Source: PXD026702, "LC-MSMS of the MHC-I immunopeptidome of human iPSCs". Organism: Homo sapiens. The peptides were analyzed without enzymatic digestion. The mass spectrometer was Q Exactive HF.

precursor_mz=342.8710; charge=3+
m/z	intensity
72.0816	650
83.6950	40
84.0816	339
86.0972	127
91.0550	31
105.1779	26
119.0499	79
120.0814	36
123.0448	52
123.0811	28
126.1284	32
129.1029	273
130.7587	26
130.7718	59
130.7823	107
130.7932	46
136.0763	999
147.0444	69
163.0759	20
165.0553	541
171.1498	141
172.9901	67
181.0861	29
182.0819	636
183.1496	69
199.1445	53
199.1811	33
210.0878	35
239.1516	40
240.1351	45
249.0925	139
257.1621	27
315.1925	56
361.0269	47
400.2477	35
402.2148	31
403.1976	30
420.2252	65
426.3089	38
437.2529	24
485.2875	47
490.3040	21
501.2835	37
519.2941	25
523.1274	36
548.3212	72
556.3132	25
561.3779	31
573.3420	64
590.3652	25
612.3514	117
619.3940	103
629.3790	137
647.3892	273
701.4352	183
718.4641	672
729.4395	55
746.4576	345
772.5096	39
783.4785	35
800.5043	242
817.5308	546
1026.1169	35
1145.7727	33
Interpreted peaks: 182.0819 is y1, 257.1621 is b2, 420.2252 is b3, 548.3212 is b4, 647.3892 is b5, 746.4576 is b6, 239.1516 is b2-H2O, 240.1351 is b2-NH3, 402.2148 is b3-H2O, 403.1976 is b3-NH3, 629.3790 is b5-H2O, 315.1925 is b5-H2O++, 619.3940 is a5, 718.4641 is a6, 171.1498 is int(VV-CO), 199.1445 is int(VV), 426.3089 is int(KVVV), 490.3040 is int(YKVV), 519.2941 is int(QYKV), 72.0816 is immonium V, 84.0816 is immonium K-NH3, 136.0763 is immonium Y
Putative peptide: KQYKVVVY (99%)
PTMs: none | Molecular formula: C50H79N11O12 | Monoisotopic mass: 1025.5910 Da | Intensity explained: 57% | Bonds covered: 6 of 7 | From protein: Guanine nucleotide-binding protein G(i) subunit alpha-3 (GNAI3, P08754) | Protein's organism: Homo sapiens | Residues whose order the peaks leave open: K1-Q2